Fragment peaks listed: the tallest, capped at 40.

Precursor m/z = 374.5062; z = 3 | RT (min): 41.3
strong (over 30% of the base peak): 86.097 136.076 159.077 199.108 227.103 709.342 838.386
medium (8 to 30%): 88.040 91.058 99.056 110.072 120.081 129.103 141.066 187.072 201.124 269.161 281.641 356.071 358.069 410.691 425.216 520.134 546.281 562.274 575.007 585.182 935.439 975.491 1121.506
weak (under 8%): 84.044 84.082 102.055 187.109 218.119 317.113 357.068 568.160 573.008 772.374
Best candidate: DAPEFHSRY (99%)
Formula: C50H68N14O16
Monoisotopic mass: 1120.4938 Da
Matched intensity: 64%
Bonds covered: 5 of 8
From protein: Serine/threonine-protein phosphatase 2A regulatory subunit B'' subunit alpha (PPP2R3A, Q06190)
Position in protein: 837-845
Taxon: Homo sapiens
Measured neutral mass: 1120.497 Da
Order not fixed by the main ion series: D1-A2, S7-Y9
Assigned peaks:
- 425.216: y3
- 562.274: y4
- 281.641: y4^2
- 709.342: y5
- 838.386: y6
- 935.439: y7
- 187.072: b2
- 410.691: y6-H2O^2
- 88.040: a1
- 159.077: a2
- 1121.506: parent
- 199.108: internal PE-CO
- 227.103: internal PE
- 84.044: immonium E-H2O
- 102.055: immonium E
- 110.072: immonium H
- 120.081: immonium F
- 136.076: immonium Y

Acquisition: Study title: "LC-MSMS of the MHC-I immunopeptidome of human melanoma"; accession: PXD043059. Biological source: Homo sapiens. Note that the peptides were measured with no protease digestion. Acquisition was done on orbitrap.